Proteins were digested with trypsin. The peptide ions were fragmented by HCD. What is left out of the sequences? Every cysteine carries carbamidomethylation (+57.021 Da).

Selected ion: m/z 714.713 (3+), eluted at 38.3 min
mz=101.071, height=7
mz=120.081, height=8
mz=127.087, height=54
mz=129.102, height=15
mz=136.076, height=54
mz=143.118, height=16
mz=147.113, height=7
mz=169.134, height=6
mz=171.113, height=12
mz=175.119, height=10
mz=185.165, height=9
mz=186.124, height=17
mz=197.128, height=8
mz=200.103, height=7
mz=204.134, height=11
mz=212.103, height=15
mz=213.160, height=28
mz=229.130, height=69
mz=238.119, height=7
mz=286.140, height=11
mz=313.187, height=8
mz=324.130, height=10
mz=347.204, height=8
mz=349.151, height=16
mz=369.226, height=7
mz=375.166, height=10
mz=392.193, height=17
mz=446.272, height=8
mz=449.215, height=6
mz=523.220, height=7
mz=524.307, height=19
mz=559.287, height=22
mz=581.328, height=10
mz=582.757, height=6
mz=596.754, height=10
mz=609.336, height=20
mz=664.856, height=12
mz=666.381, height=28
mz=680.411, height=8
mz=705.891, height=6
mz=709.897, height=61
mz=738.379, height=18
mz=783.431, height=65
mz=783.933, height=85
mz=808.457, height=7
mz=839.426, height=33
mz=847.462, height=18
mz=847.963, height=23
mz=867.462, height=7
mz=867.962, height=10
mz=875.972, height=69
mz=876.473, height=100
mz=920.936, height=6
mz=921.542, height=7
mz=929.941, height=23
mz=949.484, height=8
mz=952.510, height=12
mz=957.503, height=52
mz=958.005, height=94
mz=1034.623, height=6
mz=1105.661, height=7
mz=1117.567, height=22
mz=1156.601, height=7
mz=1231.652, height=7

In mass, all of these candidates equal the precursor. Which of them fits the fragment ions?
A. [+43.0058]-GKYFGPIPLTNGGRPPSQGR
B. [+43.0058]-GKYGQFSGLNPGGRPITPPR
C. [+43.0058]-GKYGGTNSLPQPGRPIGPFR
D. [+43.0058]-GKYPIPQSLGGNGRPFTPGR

Answer: B

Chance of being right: 0.99
Peaks accounted for: 101.071 (immonium Q) | 120.081 (immonium F) | 136.076 (immonium Y) | 175.119 (y1) | 212.103 (b2-NH3) | 229.130 (b2) | 349.151 (int. YGQ) | 369.226 (y3) | 375.166 (b3-NH3) | 392.193 (b3) | 449.215 (b4) | 524.307 (y10(2+)) | 581.328 (y11(2+)) | 666.381 (y13(2+)) | 680.411 (y6) | 709.897 (y14(2+)) | 783.431 (y15(2+)) | 783.933 (y15(2+) iso1) | 847.462 (y16(2+)) | 847.963 (y16(2+) iso1) | 867.462 (y17-NH3(2+)) | 867.962 (y17-NH3(2+) iso1) | 875.972 (y17(2+)) | 876.473 (y17(2+) iso1) | 957.503 (y18(2+)) | 958.005 (y18(2+) iso1)